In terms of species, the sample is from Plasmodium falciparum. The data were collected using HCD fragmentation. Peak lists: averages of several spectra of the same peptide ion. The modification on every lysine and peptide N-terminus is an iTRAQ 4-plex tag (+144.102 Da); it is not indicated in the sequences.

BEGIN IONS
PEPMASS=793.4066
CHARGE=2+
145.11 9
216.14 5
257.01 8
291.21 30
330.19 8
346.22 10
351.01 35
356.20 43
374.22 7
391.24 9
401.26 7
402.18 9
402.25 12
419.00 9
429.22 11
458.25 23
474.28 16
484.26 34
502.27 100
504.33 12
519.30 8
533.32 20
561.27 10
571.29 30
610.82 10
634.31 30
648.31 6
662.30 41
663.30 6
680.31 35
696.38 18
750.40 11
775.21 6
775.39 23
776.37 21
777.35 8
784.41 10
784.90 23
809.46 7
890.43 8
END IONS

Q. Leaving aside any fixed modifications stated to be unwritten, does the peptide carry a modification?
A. No modifications to list.

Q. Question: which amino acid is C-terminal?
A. Lysine, i.e. K.

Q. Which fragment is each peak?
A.
291.21,y1
533.32,y3
696.38,y4
809.46,y5
561.27,b4
648.31,b5
777.35,b6
890.43,b7
401.26,y2-H2O
402.25,y2-NH3
429.22,b3-H2O
784.41,precursor-H2O^2
784.90,precursor-NH3^2
145.11,intact tag

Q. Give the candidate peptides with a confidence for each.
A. SNTNSELYNQK - very high, 99%

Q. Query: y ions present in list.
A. y1, y3, y4 and y5.

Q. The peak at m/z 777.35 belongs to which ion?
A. The m/z 777.35 peak is b6, meaning the first 6 residues (SNTNSE), charge 1+.

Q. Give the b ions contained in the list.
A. b4, b5, b6 and b7.